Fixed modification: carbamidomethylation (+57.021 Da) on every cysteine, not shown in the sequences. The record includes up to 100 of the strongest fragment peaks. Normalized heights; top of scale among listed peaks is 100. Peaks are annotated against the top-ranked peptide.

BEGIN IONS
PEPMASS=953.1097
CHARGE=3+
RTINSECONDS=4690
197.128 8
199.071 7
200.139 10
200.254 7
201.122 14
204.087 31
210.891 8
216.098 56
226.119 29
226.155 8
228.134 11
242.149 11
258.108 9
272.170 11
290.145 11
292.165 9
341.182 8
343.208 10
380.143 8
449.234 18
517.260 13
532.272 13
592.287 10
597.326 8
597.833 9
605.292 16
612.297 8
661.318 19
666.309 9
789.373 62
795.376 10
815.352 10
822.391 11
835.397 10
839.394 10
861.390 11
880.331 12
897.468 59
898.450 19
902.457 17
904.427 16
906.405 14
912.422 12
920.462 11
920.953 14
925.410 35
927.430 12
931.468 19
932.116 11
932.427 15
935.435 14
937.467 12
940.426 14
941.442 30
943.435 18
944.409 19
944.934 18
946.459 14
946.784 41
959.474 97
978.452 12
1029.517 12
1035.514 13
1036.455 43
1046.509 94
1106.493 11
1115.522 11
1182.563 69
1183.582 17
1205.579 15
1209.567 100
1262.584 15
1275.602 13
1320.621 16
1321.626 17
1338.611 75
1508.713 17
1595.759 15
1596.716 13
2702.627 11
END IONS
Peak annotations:
m/z 290.145: y2 +DR
m/z 532.272: y4 +LE
m/z 661.318: y5 +E
m/z 789.373: y6 +Q
m/z 902.457: y7 +I
m/z 959.474: y8 +G
m/z 1046.509: y9 +S
m/z 1209.567: y10 +Y
m/z 605.292: y10^2+
m/z 1338.611: y11 +E
m/z 1508.713: y13 +GL
m/z 1595.759: y14 +S
m/z 216.098: b2 +SQ
m/z 1036.455: b9
m/z 1320.621: y11-H2O
m/z 199.071: b2-NH3
m/z 940.426: b17-H2O^2+
m/z 946.784: p-H2O^3+
m/z 226.119: internal PQ
m/z 226.155: internal KP
m/z 242.149: internal IQ
m/z 258.108: internal QE
m/z 292.165: internal YK
m/z 341.182: internal KPD
m/z 380.143: internal SEY
m/z 612.297: internal PQSGLE
m/z 1321.626: y11-H2O isotope
Best candidate: SQSEYKPDTPQSGLEYSGIQELEDR picked at isotope +1
Match confidence: 75%
Lower-ranked matches: SQSEYKPDTPQ(deam)SGLEYSGIQELEDR (prob. 10%)
The extra dalton could be deamidation or an isotope peak.
Source protein: Serine/threonine-protein kinase N2 (PKN2, Q16513); Protein's organism: Homo sapiens

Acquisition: Sample source (organism): Homo sapiens. Sample conditions: material: colon mucosal biopsy (sigmoid colon); clinical group: healthy; treatment: formalin-fixed paraffin-embedded; time: 30 min at room temperature before stabilization; method: label-free nanoLC-MS/MS, Q Exactive Plus, positive HCD. The proteins underwent trypsin digestion. Fragmentation | HCD.